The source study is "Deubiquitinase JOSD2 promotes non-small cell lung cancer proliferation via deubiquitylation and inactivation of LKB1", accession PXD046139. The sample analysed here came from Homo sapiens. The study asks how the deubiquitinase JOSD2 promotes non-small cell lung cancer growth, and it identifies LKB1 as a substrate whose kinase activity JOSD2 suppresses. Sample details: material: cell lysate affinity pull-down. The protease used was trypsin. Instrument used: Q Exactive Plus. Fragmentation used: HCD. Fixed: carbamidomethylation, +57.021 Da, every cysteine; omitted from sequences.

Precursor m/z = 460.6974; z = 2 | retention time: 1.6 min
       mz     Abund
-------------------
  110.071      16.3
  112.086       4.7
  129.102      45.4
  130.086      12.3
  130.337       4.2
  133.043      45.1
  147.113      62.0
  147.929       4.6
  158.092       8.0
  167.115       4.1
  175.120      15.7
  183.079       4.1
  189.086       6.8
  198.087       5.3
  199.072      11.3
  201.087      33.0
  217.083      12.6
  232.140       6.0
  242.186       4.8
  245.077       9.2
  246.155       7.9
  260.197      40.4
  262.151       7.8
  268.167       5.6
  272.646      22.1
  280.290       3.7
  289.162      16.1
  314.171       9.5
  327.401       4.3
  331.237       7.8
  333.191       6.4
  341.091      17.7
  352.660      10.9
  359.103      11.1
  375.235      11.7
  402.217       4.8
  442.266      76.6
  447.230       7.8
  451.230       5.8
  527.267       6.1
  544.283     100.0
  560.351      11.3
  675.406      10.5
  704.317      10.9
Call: ESCPNTGR
Posterior probability: 99%
Precursor mass error: -1.7 ppm | Matched intensity: 38% | Cleavages seen: 6 of 7 | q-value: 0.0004 | Source protein: Histone-lysine N-methyltransferase NSD2 (NSD2, O96028) | Stretches of unproven order: E1-S2
Ion assignments: imm. R-NH3 (112.086), imm. C(cam) (133.043), y1-NH3 (158.092), y1 (175.120), a2 (189.086), b2-H2O (199.072), b2 (217.083), y2 (232.140), y5++ (272.646), y3 (333.191), y6++ (352.660), b3-H2O (359.103), y4 (447.230), y5 (544.283), y6 (704.317)